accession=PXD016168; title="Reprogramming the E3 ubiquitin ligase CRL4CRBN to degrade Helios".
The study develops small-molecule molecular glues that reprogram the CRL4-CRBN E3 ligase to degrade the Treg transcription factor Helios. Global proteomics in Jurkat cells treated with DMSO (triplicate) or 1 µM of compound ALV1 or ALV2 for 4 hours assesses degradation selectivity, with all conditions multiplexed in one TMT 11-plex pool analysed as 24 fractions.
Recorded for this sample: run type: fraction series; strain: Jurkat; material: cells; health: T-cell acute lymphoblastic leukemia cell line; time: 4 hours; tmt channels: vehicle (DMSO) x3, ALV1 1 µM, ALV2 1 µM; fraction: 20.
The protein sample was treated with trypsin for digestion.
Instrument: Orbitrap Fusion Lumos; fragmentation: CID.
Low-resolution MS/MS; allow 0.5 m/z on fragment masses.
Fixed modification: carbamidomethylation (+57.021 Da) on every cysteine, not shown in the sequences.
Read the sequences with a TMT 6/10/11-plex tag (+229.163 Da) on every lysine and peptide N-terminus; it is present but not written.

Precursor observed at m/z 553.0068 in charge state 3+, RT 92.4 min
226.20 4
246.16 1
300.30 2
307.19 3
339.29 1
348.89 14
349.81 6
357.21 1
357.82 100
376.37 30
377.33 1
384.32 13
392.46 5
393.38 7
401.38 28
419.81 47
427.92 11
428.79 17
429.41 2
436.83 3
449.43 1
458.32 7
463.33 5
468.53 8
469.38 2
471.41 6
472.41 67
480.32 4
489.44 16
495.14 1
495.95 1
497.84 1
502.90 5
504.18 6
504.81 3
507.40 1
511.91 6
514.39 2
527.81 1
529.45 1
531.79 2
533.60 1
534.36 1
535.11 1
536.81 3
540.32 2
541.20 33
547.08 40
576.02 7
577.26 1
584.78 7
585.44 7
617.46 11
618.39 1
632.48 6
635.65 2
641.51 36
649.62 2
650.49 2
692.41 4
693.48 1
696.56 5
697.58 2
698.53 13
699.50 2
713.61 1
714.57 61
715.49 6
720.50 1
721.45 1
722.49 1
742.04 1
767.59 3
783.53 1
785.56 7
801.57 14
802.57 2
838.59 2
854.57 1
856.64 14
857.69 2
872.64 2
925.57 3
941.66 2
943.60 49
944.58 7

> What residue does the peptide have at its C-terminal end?
Lysine, K.

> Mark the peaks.
376.37,y1
489.44,y2
617.46,y3
714.57,y4
357.82,y4 2+
801.57,y5
401.38,y5 2+
436.83,y6 2+
480.32,y7 2+
536.81,y8 2+
514.39,b3
585.44,b4
698.53,b5
785.56,b6
393.38,b6 2+
856.64,b7
428.79,b7 2+
943.60,b8
472.41,b8 2+
641.51,b11 2+
696.56,y4-H2O
427.92,y6-H2O 2+
384.32,b6-H2O 2+
419.81,b7-H2O 2+
925.57,b8-H2O
463.33,b8-H2O 2+
511.91,b9-H2O 2+
632.48,b11-H2O 2+
547.08,precursor-H2O 3+
377.33,y1 isotope
618.39,y3 isotope
697.58,y4-H2O isotope
699.50,b5 isotope
715.49,y4 isotope
802.57,y5 isotope
857.69,b7 isotope
944.58,b8 isotope

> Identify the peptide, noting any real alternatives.
NAVALSASPQLK
ID confidence: secure

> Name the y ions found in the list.
y1, y2, y3, y4, y5, y6, y7 and y8.

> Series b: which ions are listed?
b3, b4, b5, b6, b7, b8 and b11.

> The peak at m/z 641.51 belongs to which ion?
m/z 641.51 is identified as b11 2+, representing the first 11 residues (NAVALSASPQL), charge 2+.